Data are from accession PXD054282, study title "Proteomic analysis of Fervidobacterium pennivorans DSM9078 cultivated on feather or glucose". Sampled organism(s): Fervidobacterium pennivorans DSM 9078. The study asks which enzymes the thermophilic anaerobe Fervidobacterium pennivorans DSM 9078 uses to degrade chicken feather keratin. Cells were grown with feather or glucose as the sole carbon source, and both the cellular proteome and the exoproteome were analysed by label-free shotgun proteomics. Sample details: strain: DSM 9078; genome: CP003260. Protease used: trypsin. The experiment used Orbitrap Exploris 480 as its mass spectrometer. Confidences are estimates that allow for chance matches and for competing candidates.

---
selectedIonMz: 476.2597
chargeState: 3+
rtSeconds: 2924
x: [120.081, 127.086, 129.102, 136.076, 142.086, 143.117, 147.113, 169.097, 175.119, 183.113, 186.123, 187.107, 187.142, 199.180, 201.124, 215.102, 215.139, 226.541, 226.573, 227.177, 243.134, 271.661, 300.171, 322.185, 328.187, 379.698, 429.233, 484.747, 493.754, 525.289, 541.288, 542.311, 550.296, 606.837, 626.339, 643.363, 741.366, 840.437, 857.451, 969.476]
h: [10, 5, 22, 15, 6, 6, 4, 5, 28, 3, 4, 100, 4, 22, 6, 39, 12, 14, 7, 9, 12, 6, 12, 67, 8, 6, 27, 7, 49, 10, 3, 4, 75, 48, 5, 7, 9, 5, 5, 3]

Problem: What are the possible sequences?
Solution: DVILEVDTPGRGR
P(correct): 99%
Not ruled out: nothing close

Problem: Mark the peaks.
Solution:
175.119 → y1
187.107 → a2
199.180 → int(IL-CO)
215.102 → b2
215.139 → int(LE-CO)
227.177 → int(IL)
243.134 → int(LE)
271.661 → y5^2
322.185 → y6^2
328.187 → b3
379.698 → y7^2
429.233 → y8^2
484.747 → y9-H2O^2
493.754 → y9^2
525.289 → y5-NH3
541.288 → y10-H2O^2
542.311 → y5
550.296 → y10^2
606.837 → y11^2
626.339 → y6-NH3
643.363 → y6
741.366 → y7-NH3
840.437 → y8-NH3
857.451 → y8
969.476 → y9-NH3